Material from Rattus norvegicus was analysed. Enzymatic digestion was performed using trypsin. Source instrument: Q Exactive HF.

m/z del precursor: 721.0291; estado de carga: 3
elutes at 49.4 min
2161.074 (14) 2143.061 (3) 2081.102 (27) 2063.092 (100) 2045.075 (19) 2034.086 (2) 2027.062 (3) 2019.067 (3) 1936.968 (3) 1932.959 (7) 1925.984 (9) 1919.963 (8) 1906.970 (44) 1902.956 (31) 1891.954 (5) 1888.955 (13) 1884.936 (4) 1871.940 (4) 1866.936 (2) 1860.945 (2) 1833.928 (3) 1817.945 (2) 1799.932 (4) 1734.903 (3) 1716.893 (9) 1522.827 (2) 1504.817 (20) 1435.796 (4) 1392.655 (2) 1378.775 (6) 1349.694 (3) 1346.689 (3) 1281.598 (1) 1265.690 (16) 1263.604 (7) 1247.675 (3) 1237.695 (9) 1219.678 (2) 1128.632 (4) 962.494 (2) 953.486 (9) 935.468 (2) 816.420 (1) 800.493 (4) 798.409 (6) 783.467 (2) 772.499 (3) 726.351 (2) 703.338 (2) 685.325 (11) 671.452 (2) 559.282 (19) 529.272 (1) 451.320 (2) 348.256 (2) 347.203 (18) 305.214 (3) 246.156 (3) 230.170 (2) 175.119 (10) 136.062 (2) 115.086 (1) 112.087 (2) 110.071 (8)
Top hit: (+304.21)-PLREPGSSHLGS(+79.97)PDTAR
Probability: 0.99
Modified residues: a TMTpro tag on the N-terminus and phosphorylation on S12
Molecular formula: C82[13C]7H147N26[15N]2O32P
Calculated mass: 2160.0649 Da
Precursor error: +0.2 ppm
Intensity explained: 36%
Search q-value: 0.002
Protein: Regulator of G-protein signaling 14 (Rgs14, O08773)
Species: Rattus norvegicus
Neutral mass: 2160.065 Da
Assignments: 110.071 (H immonium); 112.087 (R-NH3 immonium); 175.119 (y1); 246.156 (y2); 305.214 (cleaved tag); 347.203 (y3); 559.282 (y5); 671.452 (b3); 685.325 (y7-H3PO4); 772.499 (a4); 783.467 (b4-NH3); 798.409 (y8-H3PO4); 800.493 (b4); 935.468 (y9-H3PO4); 1128.632 (b8); 1237.695 (a9); 1247.675 (b9-H2O); 1263.604 (y13-H3PO4); 1265.690 (b9); 1378.775 (b10); 1392.655 (y14-H3PO4); 1435.796 (b11); 1504.817 (b12-H3PO4); 1716.893 (b14-H3PO4); 1817.945 (b15-H3PO4); 2161.074 (precursor)